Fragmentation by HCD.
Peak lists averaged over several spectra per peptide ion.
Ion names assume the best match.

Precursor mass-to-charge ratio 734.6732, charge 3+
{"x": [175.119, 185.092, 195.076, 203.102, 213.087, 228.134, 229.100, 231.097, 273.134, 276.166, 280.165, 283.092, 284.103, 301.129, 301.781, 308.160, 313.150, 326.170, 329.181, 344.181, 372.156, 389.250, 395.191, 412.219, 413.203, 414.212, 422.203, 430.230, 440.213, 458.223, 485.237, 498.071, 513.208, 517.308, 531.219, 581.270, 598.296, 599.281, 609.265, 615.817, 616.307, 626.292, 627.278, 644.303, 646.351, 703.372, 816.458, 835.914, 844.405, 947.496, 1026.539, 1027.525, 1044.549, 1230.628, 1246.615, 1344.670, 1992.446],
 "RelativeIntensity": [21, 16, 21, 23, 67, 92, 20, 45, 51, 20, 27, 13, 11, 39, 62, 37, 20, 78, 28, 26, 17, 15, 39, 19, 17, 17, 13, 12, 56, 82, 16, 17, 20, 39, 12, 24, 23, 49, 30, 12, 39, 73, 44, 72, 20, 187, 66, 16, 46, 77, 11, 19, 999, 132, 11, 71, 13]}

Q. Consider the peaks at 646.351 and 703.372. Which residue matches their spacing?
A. Difference 57.021, in line with glycine (G) (residue mass 57.021).

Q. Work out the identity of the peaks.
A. y1 +R = 175.119 | y2 +T = 276.166 | y3 +L = 389.250 | y4 +Q = 517.308 | y5 +E = 646.351 | y6 +G = 703.372 | y7 +I = 816.458 | y8 +M = 947.496 | y9 +P = 1044.549 | y10 +W = 1230.628 | y10 2+ = 615.817 | y11 +N = 1344.670 | y9-H2O = 1026.539 | y9-NH3 = 1027.525 | int LN = 228.134 | int PM = 229.100 | int NW-CO = 273.134 | int NW = 301.129 | int LNW = 414.212

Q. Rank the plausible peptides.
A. YDRET(ph)LNWPMIGEQLTR
How sure: fairly high

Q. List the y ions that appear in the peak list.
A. y1, y2, y3, y4, y5, y6, y7, y8, y9, y10 and y11.